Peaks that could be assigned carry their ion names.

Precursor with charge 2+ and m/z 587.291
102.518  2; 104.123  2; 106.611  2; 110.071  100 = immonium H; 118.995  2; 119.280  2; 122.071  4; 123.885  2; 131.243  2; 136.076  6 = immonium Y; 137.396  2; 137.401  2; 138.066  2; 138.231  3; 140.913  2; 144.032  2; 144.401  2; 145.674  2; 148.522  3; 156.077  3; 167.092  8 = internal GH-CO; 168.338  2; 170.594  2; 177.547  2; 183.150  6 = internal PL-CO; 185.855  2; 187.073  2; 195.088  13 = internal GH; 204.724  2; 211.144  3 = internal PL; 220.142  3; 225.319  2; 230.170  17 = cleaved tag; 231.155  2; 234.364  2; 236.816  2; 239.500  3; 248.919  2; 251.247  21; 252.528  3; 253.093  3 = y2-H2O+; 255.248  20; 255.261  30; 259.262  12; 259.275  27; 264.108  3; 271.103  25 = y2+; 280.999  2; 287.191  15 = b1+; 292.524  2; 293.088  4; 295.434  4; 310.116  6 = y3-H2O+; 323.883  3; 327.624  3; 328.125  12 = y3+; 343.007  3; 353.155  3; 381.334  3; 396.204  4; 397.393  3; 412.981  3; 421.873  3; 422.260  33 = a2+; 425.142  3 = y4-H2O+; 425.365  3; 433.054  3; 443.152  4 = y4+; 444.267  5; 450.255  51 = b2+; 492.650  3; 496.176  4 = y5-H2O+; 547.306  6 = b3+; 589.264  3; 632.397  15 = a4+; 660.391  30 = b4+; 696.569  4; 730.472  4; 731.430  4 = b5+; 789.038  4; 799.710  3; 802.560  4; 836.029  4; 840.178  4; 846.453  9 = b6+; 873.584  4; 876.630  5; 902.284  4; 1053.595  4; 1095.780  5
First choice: [TMT6plex]-GYPLADGHD
Confidence in the match: secure
Mods: a TMT 6/10/11-plex tag on the N-terminus | Share of listed intensity explained: 56% | Cleavages seen: 7 of 8 | Peptide ends: one end was not made by the enzyme

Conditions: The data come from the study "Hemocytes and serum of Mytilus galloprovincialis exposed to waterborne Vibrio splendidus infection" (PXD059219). Sample organism: Mytilus galloprovincialis. Enzyme used for proteolysis: trypsin. Acquisition was done on LTQ Orbitrap Elite.